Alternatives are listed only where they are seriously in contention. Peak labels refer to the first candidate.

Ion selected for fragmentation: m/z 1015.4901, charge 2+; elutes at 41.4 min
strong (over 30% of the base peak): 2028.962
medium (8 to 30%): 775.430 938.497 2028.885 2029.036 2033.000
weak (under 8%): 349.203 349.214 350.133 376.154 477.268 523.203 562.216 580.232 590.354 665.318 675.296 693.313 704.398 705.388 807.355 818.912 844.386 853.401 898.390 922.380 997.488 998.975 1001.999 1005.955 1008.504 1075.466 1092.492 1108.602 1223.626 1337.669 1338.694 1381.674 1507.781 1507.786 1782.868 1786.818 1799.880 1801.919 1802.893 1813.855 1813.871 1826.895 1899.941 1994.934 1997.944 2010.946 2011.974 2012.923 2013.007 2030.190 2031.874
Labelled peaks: y3 = 349.203 | internal YEG = 350.133 | b3-H2O = 376.154 | y4 = 477.268 | b4 = 523.203 | b5-H2O = 562.216 | b5 = 580.232 | y5 = 590.354 | a6 = 665.318 | b6-H2O = 675.296 | b6 = 693.313 | y6 = 704.398 | y7 = 775.430 | b7 = 807.355 | y15++ = 818.912 | b8 = 922.380 | y8 = 938.497 | b10-NH3 = 1075.466 | b10 = 1092.492 | y10 = 1108.602 | y11 = 1223.626 | y12 = 1337.669 | y14 = 1507.781 | y16-NH3 = 1782.868 | y16 = 1799.880
Likeliest peptide: ETYEGLNDGLYANLQTTK, firm, 99%
Mods: none; Intensity explained: 27%; Bond coverage: 13 of 17; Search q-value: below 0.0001; Order not shown by the fragments: E1-T2, G9-L10, T16-K18

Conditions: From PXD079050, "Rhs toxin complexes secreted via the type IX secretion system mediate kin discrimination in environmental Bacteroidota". Sample organism: Chryseobacterium nematophagum. Sample details: material: culture supernatant (secreted proteins); time: overnight culture; extract: TCA precipitation. Cleaved with trypsin. Acquired on timsTOF HT.